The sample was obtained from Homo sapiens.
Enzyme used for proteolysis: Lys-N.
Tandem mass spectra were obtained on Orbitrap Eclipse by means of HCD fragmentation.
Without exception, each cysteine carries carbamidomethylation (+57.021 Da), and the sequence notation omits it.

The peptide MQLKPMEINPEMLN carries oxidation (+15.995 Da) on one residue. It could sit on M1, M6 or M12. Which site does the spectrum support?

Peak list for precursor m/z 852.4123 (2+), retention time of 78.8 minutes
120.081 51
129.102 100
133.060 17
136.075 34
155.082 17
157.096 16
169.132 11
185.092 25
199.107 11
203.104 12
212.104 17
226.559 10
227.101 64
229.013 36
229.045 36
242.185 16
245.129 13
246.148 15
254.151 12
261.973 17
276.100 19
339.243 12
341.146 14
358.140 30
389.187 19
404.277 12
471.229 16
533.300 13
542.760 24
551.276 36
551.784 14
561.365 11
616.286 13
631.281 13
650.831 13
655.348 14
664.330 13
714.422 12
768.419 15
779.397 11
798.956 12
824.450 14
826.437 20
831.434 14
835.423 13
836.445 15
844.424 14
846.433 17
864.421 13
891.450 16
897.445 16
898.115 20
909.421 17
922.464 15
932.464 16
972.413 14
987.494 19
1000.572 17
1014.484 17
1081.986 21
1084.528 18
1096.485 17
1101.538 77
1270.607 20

The observation of b2 at 276.100 and b3 at 389.187 is consistent with M1 and inconsistent with M6. The observation of b2 at 276.100, b9^2 at 551.276 and b9 at 1101.538 is consistent with M1 and inconsistent with M12. Assigned site M1: M[+15.9949]QLKPMEINPEMLN.

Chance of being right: 0.98
Fragment matches:
133.06	y1 +N
246.15	y2 +L
276.10	b2 +M[+15.9949]Q
389.19	b3 +L
987.49	b8
1101.54	b9 +N
551.28	b9^2
664.33	b11^2 +PE
212.10	b2-64
1084.53	b9-17
542.76	b9-17^2